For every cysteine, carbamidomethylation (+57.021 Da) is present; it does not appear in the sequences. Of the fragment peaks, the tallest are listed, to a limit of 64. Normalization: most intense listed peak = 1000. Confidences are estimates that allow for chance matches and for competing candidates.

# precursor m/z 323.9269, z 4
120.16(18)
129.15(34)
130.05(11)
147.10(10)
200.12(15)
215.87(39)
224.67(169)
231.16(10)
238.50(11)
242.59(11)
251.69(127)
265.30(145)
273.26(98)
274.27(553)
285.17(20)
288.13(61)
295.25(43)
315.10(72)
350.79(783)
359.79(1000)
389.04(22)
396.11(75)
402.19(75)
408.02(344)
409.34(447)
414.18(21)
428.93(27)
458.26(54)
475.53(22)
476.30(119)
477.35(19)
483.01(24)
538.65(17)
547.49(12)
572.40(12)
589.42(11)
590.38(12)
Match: AKEFVENAKEK (confidence 99%)
Modifications: none; Calculated monoisotopic mass: 1291.6772 Da; Error: +1.0 ppm; Share of listed intensity explained: 65%; Backbone bonds with an ion: 5 of 10
Interpreted peaks:
y6 2+ 359.79
y6-H2O 2+ 350.79
y7 2+ 409.34
y10 3+ 408.02
b4 476.30
y7 3+ 273.26
b5 2+ 288.13
y5 2+ 295.25
y1-H2O 129.15
y8 2+ 483.01
b4 13C 477.35

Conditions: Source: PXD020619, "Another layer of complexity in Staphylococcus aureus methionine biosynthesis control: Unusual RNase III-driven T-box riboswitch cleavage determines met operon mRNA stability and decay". This sample is of Staphylococcus aureus subsp. aureus str. Newman origin. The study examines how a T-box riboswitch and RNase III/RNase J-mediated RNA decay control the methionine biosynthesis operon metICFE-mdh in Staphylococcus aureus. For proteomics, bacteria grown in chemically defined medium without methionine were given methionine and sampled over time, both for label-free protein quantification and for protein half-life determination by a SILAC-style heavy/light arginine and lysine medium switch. Sample details: strain: Newman; material: cells; medium: chemically defined medium without methionine; treatment: methionine addition after methionine deprivation; dose: 10 mM methionine. Digestion protease: trypsin. The fragment scans are low resolution (about ±0.5 m/z).